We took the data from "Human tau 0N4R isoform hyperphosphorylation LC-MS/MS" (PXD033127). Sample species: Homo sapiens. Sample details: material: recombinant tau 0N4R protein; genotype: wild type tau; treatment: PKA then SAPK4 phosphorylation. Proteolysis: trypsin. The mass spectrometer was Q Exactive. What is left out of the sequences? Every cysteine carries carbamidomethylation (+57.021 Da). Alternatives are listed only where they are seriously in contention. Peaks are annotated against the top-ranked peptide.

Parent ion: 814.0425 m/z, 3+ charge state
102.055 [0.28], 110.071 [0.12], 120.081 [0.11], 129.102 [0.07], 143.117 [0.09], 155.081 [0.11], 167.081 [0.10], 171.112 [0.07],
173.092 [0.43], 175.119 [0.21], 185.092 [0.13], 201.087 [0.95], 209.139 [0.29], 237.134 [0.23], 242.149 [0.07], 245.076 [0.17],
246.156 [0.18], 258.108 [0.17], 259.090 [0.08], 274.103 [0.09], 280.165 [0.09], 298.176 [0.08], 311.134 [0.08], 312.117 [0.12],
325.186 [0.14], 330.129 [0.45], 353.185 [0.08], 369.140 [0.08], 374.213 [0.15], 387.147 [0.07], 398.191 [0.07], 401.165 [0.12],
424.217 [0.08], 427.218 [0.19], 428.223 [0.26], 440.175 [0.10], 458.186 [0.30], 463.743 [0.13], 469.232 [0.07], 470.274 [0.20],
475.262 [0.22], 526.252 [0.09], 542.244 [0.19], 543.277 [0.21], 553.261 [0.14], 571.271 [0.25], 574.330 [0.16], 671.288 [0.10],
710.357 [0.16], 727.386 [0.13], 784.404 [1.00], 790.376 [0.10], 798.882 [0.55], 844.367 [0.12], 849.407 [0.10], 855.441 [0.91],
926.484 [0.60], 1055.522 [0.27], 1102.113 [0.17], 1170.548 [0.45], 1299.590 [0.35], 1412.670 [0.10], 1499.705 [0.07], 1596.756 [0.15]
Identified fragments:
immonium E: 102.055
immonium H: 110.071
int GI-CO: 143.117
int PS-H2O: 167.081
int GI: 171.112
a2: 173.092
y1: 175.119
int PS: 185.092
b2: 201.087
int AGI: 242.149
int ED: 245.076
y2: 246.156
int EAG: 258.108
int EE: 259.090
int GDT: 274.103
int PSL-H2O: 280.165
int PSL: 298.176
b3-H2O: 312.117
b3: 330.129
y3: 374.213
int EEAG: 387.147
b4: 401.165
int PSLE: 427.218
y8^2: 428.223
b5-H2O: 440.175
b5: 458.186
y9^2: 463.743
y4: 475.262
int PSLED: 542.244
a6: 543.277
b6-H2O: 553.261
b6: 571.271
y5: 574.330
int PSLEDE: 671.288
y6-NH3: 710.357
y6: 727.386
y7: 784.404
y15-NH3^2: 790.376
y15^2: 798.882
b9: 844.367
y16^2: 849.407
y8: 855.441
y9: 926.484
y10: 1055.522
y11: 1170.548
y12: 1299.590
y13: 1412.670
y14: 1499.705
y15: 1596.756
Assignment: AEEAGIGDTPSLEDEAAGH(+15.99)VTQAR (probable, 90%)
Modified residues: oxidation on H19
Molecular formula: C99H158N30O42
Mass error: -3.8 ppm
Share of listed intensity explained: 86%
Neutral mass: 2439.106 Da